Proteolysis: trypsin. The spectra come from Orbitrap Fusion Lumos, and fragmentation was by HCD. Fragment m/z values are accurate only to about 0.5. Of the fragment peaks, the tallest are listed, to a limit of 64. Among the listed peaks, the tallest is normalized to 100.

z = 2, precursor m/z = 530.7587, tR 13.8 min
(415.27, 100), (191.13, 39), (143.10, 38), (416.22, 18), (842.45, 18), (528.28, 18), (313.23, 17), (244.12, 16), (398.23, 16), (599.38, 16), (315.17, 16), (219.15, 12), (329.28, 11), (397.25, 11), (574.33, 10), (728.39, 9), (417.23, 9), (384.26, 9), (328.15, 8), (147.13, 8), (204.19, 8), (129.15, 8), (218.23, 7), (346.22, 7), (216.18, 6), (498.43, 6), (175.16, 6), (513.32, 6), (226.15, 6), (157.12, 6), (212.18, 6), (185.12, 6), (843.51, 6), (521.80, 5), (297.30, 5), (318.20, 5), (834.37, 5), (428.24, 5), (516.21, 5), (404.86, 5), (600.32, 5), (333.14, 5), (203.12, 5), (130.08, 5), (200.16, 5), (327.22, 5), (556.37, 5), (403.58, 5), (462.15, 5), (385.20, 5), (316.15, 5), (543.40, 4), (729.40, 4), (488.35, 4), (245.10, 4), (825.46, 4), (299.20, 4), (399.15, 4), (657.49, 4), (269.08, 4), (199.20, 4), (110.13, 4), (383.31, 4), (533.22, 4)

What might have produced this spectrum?
SMNEAIPNGK (99%)

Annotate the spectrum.
129.15: y1-18
147.13: y1
191.13: a2
204.19: y2
219.15: b2
315.17: b3-18
318.20: y3
333.14: b3
397.25: y4-18
398.23: y4-17
399.15: y4-17 13C
415.27: y4
416.22: y4 13C
462.15: b4
516.21: b5-17
528.28: y5
533.22: b5
599.38: y6
600.32: y6 13C
728.39: y7
729.40: y7 13C
825.46: y8-17
842.45: y8
843.51: y8 13C